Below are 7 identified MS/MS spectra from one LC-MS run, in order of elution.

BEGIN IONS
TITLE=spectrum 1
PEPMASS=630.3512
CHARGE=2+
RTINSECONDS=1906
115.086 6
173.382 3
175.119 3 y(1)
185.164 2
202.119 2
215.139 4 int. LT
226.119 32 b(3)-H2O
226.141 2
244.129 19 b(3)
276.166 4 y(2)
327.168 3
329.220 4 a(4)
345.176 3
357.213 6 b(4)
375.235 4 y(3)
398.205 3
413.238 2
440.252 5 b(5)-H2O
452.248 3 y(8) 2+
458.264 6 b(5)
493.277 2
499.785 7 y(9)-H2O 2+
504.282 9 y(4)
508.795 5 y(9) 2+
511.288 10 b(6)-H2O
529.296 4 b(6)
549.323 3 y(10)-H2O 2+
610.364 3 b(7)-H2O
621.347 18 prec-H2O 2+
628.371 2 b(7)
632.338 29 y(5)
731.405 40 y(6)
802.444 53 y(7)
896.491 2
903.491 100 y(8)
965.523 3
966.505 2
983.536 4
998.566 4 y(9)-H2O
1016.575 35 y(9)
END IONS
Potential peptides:
* GSVLTAVQEVTR	very high, 99%

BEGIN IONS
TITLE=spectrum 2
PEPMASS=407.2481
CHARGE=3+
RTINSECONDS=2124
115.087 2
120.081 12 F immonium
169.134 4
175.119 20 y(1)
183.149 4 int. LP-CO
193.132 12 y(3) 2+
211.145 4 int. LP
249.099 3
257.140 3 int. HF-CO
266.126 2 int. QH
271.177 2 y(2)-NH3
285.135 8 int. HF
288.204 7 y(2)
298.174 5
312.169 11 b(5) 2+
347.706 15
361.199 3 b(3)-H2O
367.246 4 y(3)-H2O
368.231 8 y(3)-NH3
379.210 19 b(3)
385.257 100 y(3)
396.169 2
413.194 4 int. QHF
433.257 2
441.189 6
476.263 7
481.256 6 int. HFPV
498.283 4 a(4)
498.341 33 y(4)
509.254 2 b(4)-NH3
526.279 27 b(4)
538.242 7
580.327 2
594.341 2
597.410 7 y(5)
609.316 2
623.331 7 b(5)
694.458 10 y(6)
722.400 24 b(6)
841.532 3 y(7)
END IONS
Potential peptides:
* LQHFPVLPLR	very high, 99%

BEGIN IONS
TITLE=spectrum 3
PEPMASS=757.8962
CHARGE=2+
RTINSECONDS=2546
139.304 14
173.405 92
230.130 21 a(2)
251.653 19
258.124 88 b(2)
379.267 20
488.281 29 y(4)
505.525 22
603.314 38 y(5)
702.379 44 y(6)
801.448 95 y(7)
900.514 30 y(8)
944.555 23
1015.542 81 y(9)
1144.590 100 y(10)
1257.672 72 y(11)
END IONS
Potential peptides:
* AWIEDVVVDAELR	very high, 99%

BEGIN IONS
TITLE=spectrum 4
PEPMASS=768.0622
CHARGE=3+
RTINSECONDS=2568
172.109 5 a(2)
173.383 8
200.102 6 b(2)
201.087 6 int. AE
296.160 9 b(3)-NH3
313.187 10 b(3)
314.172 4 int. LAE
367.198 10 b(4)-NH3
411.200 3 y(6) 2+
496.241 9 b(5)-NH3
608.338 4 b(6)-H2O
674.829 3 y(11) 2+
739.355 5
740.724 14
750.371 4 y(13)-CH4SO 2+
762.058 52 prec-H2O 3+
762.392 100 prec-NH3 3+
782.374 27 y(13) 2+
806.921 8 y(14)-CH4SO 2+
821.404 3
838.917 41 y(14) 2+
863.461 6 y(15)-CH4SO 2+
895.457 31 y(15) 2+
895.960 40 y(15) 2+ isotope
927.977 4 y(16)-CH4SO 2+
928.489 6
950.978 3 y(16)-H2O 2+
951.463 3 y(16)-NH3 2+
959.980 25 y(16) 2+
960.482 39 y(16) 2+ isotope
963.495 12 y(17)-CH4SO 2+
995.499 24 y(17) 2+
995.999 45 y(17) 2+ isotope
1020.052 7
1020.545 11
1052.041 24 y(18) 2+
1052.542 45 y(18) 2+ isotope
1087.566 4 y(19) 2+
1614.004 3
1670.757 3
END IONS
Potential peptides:
* QALAEIISQVEALDM[Oxidation]DEVRR	high, 90%

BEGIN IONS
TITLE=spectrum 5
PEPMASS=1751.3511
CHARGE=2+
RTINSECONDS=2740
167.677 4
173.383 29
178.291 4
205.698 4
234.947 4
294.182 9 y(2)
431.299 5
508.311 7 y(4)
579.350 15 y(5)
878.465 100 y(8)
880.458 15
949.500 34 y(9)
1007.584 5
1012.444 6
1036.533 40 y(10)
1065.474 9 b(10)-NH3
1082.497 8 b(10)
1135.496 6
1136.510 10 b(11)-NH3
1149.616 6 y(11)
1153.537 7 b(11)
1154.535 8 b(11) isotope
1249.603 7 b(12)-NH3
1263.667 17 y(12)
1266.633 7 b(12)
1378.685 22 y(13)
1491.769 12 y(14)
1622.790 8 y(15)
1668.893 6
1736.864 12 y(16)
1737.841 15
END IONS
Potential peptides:
* YFSNANSLNAALQSGQVNMIDNLSAPSDATLFK	high, 90%

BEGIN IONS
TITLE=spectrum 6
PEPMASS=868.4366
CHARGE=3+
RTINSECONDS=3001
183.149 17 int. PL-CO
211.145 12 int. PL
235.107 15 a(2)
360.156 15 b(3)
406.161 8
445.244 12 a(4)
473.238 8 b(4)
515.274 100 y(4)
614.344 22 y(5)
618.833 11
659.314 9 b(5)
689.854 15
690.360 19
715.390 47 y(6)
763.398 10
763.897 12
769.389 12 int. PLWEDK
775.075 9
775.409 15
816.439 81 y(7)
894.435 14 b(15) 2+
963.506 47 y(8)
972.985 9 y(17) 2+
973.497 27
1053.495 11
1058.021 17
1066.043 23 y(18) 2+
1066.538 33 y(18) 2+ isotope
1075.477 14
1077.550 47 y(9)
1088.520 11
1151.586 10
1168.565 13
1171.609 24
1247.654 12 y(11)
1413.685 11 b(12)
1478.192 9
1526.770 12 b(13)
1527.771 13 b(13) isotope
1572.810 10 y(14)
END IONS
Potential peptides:
* DFPLWEDKPIDGINFTTVPGWR	very high, 99%

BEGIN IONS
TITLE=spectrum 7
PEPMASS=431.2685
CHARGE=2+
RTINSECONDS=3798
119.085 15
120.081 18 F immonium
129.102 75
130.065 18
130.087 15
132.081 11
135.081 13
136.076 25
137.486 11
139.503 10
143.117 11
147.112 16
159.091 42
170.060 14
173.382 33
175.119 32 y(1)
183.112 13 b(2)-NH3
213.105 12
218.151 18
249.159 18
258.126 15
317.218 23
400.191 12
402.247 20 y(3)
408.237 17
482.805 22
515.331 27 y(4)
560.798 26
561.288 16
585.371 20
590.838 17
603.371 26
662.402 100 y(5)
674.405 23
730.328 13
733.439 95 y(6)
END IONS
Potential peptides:
* KAFIINR	very high, 99%

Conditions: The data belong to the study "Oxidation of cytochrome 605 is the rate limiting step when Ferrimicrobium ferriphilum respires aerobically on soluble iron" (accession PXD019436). Biological source: Ferrimicrobium acidiphilum DSM 19497. Sample conditions: strain: DSM 19497; material: cells. Enzyme used for proteolysis: trypsin. Peptides were fragmented with HCD and the spectra were recorded on Orbitrap Fusion.